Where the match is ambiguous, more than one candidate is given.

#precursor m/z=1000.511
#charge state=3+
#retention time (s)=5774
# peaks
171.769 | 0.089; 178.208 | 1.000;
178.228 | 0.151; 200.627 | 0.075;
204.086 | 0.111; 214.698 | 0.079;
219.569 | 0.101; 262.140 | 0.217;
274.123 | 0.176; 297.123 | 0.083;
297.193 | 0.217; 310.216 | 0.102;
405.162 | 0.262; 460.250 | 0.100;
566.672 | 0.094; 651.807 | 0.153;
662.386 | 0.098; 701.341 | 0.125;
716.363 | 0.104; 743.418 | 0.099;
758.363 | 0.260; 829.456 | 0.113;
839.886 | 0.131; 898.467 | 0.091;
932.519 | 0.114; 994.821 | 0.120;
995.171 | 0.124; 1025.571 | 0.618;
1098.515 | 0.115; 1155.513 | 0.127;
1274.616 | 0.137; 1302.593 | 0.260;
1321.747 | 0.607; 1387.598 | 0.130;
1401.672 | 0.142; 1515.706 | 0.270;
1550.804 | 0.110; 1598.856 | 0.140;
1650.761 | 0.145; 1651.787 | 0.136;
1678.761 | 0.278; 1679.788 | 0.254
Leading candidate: C[Carbamidomethyl]PFPLRPDN[Deamidated]GFVNYPAKPVLYYKDK
ID confidence: fairly confident
Chemical formula: C142H207N33O37S | Calculated mass: 2998.5051 Da | Explained intensity: 55% | Backbone bonds with an ion: 11 of 24 | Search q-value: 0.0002 | Measured neutral mass: 2998.511 Da
Assignments: 262.140: y2; 716.363: y5; 829.456: y6; 1025.571: y8; 1321.747: y11; 1598.856: y13; 405.162: b3; 1098.515: b9; 1155.513: b10; 1302.593: b11; 651.807: b11²⁺; 1401.672: b12; 701.341: b12²⁺; 1515.706: b13; 758.363: b13²⁺; 1678.761: b14; 839.886: b14²⁺; 994.821: prec-NH3³⁺; 297.193: internal-PAK; 310.216: internal-PVL

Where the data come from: Organism of origin: Macaca mulatta. Sample conditions: material: depleted plasma; health: cortical injury of primary motor cortex; time: 14 days after injury (before second infusion). For digestion, trypsin was used. Run on Orbitrap Fusion Lumos, fragmented with HCD.